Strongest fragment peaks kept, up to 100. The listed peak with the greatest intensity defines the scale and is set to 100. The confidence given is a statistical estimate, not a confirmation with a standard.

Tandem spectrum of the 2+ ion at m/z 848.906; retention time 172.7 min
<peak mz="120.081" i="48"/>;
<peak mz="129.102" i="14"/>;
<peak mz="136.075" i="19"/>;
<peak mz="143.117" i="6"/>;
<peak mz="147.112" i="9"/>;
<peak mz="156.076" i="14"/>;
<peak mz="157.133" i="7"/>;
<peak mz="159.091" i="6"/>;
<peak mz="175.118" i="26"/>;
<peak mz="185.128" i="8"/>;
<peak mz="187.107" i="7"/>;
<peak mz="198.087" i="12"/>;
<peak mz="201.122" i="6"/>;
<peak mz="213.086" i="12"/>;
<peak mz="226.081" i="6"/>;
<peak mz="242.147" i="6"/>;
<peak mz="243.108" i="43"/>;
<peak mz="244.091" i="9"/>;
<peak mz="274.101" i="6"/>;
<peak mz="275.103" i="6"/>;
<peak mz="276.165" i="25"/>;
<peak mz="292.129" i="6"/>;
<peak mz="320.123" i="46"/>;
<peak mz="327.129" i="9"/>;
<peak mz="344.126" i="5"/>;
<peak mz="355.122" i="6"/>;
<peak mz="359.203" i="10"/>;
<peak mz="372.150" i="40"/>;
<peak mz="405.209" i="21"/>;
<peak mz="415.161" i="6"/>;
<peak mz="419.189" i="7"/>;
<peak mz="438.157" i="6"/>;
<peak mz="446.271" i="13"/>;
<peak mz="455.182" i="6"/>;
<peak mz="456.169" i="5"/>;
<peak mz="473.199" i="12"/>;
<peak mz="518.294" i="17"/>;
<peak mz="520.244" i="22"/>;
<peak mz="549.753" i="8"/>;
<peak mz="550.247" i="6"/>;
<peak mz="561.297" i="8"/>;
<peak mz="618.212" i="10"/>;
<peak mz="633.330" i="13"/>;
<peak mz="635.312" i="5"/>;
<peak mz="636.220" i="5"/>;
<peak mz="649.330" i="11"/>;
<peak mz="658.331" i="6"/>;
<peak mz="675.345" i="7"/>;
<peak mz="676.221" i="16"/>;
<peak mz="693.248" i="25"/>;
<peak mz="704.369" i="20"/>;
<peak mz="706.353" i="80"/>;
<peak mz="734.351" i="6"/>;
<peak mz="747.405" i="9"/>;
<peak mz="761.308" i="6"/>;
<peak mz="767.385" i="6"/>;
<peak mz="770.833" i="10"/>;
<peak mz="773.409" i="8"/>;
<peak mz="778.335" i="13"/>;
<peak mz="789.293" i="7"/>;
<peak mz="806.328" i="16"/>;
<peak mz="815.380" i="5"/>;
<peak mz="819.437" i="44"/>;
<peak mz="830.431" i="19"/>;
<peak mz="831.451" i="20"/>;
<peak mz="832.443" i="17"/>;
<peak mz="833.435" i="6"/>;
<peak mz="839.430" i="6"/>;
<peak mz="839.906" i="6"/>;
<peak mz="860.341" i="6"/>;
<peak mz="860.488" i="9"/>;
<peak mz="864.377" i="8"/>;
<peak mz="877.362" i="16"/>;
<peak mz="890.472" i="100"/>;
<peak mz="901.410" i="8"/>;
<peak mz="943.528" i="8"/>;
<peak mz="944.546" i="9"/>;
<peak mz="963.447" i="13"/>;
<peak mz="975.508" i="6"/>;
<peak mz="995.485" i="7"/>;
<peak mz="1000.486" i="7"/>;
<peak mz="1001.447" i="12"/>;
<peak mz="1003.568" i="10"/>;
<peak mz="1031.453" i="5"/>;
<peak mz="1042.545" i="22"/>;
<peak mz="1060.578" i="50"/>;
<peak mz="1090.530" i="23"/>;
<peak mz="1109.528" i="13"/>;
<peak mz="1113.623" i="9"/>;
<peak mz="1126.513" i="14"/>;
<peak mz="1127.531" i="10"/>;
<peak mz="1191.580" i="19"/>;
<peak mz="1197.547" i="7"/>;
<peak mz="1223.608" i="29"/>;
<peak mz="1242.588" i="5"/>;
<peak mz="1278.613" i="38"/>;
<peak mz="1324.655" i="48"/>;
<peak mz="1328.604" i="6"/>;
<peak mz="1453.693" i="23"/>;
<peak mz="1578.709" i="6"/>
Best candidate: DGFVSTN[Deamidated]DLSVDGLTR
Confidence in the match: almost certain, 99%
Lower-ranked matches: -
Elemental formula: C71H113N19O29
Monoisotopic mass: 1695.7952 Da
Intensity explained: 18%
Stretches of unproven order: D1-F3, L9-V11, G13-L14
Peaks accounted for:
ion	m/z
Imm-F	120.081
y1	175.118
y2	276.165
a3	292.129
b3	320.123
b4	419.189
y4	446.271
y5	561.297
y8	860.488
y9	975.508
y10	1090.530
y11	1191.580
y12	1278.613

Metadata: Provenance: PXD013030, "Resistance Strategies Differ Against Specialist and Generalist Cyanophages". The sample: organism: Synechococcus; treatment: cyanophage infection. The proteins underwent trypsin digestion. The peptide ions were fragmented by HCD; the mass spectrometer was Q Exactive.